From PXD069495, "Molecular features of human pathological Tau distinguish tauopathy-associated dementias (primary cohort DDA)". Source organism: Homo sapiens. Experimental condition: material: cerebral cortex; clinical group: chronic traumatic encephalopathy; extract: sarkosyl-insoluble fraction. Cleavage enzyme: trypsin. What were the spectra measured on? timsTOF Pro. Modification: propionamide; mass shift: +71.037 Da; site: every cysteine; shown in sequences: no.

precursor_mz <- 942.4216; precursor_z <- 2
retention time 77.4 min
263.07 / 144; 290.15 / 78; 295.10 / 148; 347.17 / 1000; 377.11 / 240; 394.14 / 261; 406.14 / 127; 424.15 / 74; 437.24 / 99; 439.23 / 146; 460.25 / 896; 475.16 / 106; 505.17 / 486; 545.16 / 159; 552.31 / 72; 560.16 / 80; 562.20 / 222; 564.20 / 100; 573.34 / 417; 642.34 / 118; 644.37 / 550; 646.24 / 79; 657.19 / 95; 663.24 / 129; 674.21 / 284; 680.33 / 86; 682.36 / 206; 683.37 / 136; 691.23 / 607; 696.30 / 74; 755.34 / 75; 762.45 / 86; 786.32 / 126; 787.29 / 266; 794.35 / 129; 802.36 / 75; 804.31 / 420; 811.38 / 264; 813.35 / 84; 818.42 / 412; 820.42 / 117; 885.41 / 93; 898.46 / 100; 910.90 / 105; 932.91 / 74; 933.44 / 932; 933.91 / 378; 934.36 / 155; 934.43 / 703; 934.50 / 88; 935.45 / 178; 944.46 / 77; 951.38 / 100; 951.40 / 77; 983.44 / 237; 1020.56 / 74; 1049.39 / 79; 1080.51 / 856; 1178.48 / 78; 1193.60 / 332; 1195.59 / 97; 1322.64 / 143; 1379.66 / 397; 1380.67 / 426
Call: DM[+15.9949]NQGELFDCALLGDR (99%)
Modifications: oxidation on M2 | Elemental formula: C77H122N22O29S2 | Error: +5.1 ppm | Share of listed intensity explained: 70% | Source protein: Deubiquitinating protein VCPIP1 (VCPIP1, Q96JH7) | Measured neutral mass: 1882.829 Da | Residues the ladder does not order: D1-M2, D15-R16
Matched peaks:
263.07 / 144 (b2); 290.15 / 78 (y2); 295.10 / 148 (?); 347.17 / 1000 (y3); 377.11 / 240 (b3); 394.14 / 261 (?); 406.14 / 127 (?); 424.15 / 74 (?); 437.24 / 99 (?); 439.23 / 146 (?); 460.25 / 896 (y4); 475.16 / 106 (?); 505.17 / 486 (b4); 545.16 / 159 (b5-NH3); 552.31 / 72 (?); 560.16 / 80 (?); 562.20 / 222 (b5); 564.20 / 100 (?); 573.34 / 417 (y5); 642.34 / 118 (?); 644.37 / 550 (y6); 646.24 / 79 (?); 657.19 / 95 (?); 663.24 / 129 (a6); 674.21 / 284 (b6-NH3); 680.33 / 86 (?); 682.36 / 206 (?); 683.37 / 136 (?); 691.23 / 607 (b6); 696.30 / 74 (?); 755.34 / 75 (?); 762.45 / 86 (?); 786.32 / 126 (b7-H2O); 787.29 / 266 (b7-NH3); 794.35 / 129 (?); 802.36 / 75 (?); 804.31 / 420 (b7); 811.38 / 264 (y14++); 813.35 / 84 (?); 818.42 / 412 (y7); 820.42 / 117 (?); 885.41 / 93 (?); 898.46 / 100 (?); 910.90 / 105 (?); 932.91 / 74 (?); 933.44 / 932 (y8); 933.91 / 378 (p-NH3++); 934.36 / 155 (b8-NH3); 934.43 / 703 (?); 934.50 / 88 (?); 935.45 / 178 (?); 944.46 / 77 (?); 951.38 / 100 (b8); 951.40 / 77 (?); 983.44 / 237 (?); 1020.56 / 74 (?); 1049.39 / 79 (b9-NH3); 1080.51 / 856 (y9); 1178.48 / 78 (?); 1193.60 / 332 (y10); 1195.59 / 97 (?); 1322.64 / 143 (y11); 1379.66 / 397 (y12); 1380.67 / 426 (y12 13C)